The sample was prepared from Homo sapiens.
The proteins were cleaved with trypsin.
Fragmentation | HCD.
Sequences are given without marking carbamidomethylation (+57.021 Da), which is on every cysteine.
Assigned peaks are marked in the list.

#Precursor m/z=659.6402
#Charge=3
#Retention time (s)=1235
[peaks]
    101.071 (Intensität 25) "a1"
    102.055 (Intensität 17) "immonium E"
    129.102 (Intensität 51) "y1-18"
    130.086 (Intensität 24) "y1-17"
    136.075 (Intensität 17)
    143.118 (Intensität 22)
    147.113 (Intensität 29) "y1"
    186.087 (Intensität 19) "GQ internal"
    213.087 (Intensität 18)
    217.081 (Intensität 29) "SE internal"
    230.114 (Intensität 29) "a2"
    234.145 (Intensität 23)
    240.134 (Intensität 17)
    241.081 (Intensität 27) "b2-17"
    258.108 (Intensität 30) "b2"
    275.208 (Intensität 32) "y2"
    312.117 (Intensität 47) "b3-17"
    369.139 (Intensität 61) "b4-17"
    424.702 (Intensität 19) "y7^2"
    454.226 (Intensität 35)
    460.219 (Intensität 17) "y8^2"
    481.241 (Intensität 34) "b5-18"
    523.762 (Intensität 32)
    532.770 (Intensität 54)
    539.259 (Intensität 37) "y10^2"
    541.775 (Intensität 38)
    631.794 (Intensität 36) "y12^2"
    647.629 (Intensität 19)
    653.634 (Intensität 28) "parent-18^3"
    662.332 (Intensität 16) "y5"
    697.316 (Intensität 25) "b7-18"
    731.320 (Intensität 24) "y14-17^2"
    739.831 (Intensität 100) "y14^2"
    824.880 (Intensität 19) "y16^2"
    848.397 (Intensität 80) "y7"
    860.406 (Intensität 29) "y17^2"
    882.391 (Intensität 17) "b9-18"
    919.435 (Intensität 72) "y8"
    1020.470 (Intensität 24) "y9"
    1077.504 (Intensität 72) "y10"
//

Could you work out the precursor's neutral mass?
(m/z − 1.00728) × 3 = 1975.899 Da.

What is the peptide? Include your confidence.
QEAGISEGQGTAGEEEEKK
Assignment confidence: very strong, 99%
Competing matches: none found

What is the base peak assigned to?
The identity of the m/z 739.831 peak is y14^2: the last 14 residues (SEGQGTAGEEEEKK), charge 2+.

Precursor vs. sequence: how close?
Calculated m/z: 659.6396; error: +0.9 ppm.

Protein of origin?
Density-regulated protein (DENR, O43583), residues 76 to 94.

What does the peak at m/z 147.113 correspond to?
m/z 147.113 is assigned as y1, that is, the last residue (K), charge 1+.